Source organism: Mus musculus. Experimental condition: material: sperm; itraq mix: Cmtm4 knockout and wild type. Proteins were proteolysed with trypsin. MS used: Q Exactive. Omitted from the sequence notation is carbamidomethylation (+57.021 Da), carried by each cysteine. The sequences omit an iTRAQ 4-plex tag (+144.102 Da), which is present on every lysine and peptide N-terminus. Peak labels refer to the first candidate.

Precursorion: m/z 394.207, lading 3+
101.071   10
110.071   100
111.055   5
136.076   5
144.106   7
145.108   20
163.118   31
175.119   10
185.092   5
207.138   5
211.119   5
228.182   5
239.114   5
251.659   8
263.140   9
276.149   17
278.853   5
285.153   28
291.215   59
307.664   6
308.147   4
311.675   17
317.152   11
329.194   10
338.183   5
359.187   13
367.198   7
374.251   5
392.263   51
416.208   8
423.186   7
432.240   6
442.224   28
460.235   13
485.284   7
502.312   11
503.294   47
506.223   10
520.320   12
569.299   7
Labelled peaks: 101.071 immonium Q, 110.071 immonium H, 145.108 whole tag, 211.119 internal TH-CO, 239.114 internal TH, 251.659 y3-H2O++, 276.149 b1+, 291.215 y1+, 329.194 y4++, 359.187 b2-CH4SO+, 374.251 y2-H2O+, 392.263 y2+, 423.186 b2+, 460.235 b3-CH4SO+, 502.312 y3-H2O+, 503.294 y3-NH3+, 506.223 b3-H2O+, 520.320 y3+
Best candidate: MM[+15.9949]THQTK - high, 95%
Mods: oxidation on M2; Elemental formula: C43[13C]6H85N13[15N]2O14S2; Theoretical neutral mass: 1179.5984 Da; Explained intensity: 64%; Bonds covered: 6 of 6; Observed mass: 1179.599 Da; Order not fixed by the main ion series: none